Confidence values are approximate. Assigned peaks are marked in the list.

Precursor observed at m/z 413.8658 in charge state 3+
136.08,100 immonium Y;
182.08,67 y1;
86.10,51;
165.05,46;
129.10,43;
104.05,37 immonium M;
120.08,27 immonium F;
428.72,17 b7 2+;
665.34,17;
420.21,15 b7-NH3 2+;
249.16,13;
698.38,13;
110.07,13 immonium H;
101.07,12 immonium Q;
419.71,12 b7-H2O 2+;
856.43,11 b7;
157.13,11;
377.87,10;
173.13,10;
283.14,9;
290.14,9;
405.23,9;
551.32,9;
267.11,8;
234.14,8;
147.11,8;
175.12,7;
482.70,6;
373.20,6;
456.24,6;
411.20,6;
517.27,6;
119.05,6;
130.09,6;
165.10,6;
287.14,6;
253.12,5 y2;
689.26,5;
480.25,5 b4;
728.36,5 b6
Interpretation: KDVHFTQMAY
Est. probability: 0.99
Next best: none close
Formula: C56H82N14O16S
Monoisotopic mass: 1238.5754 Da
Mass error: +0.1 ppm
Backbone bonds with an ion: 5 of 9
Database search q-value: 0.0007
Source protein: N-alpha-acetyltransferase NAT5 (NAT5, Q08689)
Residues whose order the peaks leave open: K1-H4, F5-T6

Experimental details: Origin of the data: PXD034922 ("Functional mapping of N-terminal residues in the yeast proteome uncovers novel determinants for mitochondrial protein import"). The specimen is from Saccharomyces cerevisiae. Digestion enzyme: trypsin. Data were collected with HCD fragmentation on Q Exactive.